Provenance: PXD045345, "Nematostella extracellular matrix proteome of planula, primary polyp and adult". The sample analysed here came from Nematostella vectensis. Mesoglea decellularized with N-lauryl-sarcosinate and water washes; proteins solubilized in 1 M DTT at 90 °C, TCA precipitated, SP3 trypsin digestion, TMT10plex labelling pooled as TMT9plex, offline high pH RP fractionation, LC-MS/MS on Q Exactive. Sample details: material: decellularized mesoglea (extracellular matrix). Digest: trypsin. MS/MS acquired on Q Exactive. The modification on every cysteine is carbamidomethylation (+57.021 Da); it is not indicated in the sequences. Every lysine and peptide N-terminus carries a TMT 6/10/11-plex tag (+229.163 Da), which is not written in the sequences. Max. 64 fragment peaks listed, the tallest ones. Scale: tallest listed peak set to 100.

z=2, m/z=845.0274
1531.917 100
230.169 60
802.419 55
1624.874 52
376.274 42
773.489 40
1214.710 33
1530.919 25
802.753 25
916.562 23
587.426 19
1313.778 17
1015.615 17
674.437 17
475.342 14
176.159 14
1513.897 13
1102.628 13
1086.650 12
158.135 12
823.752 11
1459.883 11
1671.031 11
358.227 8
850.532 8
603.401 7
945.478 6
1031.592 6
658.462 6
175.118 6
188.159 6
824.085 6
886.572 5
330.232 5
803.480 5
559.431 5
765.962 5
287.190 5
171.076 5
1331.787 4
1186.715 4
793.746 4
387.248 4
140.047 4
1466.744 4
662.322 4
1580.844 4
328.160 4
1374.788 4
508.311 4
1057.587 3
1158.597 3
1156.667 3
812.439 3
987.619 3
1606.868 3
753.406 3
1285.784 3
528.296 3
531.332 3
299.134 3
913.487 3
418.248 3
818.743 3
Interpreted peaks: 376.274 [y(1) +K], 475.342 [y(2) +V], 603.401 [y(3) +Q], 674.437 [y(4) +A], 803.480 [y(5) +E], 916.562 [y(6) +L], 1031.592 [y(7) +D], 1102.628 [y(8) +A], 587.426 [b(1) +K], 658.462 [b(2) +A], 773.489 [b(3) +D], 886.572 [b(4) +L], 1015.615 [b(5) +E], 508.311 [b(5)(2+)], 1086.650 [b(6) +A], 1214.710 [b(7) +Q], 1313.778 [b(8) +V], 559.431 [a(1)], 987.619 [a(5)], 1186.715 [a(7)], 1285.784 [a(8)], 230.169 [cleaved tag]
Call: KADLEAQVK, probability 0.99
Modified residues: only the fixed ones; Elemental formula: C67[13C]12H136N15[15N]3O21; Mass error: -2.3 ppm; Matched intensity: 44%; Protein: Myosin motor domain-containing protein (NEMVEDRAFT_v1g60683, A7RUF8); Position in protein: 194-202; Protein's organism: Nematostella vectensis; Residues whose order the peaks leave open: none